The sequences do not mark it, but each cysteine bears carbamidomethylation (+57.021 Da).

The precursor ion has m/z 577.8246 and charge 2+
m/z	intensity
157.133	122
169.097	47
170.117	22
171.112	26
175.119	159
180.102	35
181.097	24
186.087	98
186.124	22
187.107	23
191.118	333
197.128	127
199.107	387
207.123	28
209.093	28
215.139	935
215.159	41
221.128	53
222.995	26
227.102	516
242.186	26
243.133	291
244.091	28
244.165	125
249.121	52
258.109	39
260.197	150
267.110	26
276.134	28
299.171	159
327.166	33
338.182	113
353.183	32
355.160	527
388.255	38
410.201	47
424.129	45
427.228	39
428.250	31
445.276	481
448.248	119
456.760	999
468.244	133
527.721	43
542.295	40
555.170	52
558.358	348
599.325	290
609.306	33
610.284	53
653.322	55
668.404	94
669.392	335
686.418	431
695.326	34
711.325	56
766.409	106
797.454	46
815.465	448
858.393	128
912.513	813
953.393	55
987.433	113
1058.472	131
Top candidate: LEPEQIGQLK
Estimated probability: 99%
Mods: none; Formula: C51H87N13O17; Calculated monoisotopic mass: 1153.6343 Da; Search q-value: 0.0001; Taxon: Pseudomonas aeruginosa; Observed mass: 1153.635 Da
Fragment matches:
- 171.11: internal IG
- 186.09: internal GQ
- 199.11: internal EP-CO
- 209.09: internal EP-H2O
- 215.14: a(2)
- 227.10: internal EP
- 242.19: y(2)-H2O
- 243.13: b(2)
- 258.11: internal EQ
- 260.20: y(2)
- 299.17: internal QIG
- 355.16: internal PEQ
- 388.26: y(3)
- 427.23: internal QIGQ
- 428.25: y(4)-NH3
- 445.28: y(4)
- 448.25: y(8)-NH3²⁺
- 456.76: y(8)²⁺
- 468.24: internal PEQI
- 558.36: y(5)
- 653.32: internal PEQIGQ
- 669.39: y(6)-NH3
- 686.42: y(6)
- 797.45: y(7)-H2O
- 815.47: y(7)
- 912.51: y(8)

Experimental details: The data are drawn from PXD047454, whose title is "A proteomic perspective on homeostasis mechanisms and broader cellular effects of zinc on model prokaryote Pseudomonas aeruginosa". Material from Pseudomonas aeruginosa PAO1 was analysed. Sample details: material: cells; medium: M9 minimal medium; time: 16 h (mid-log phase). The enzyme used for digestion was trypsin. The data come from Q Exactive.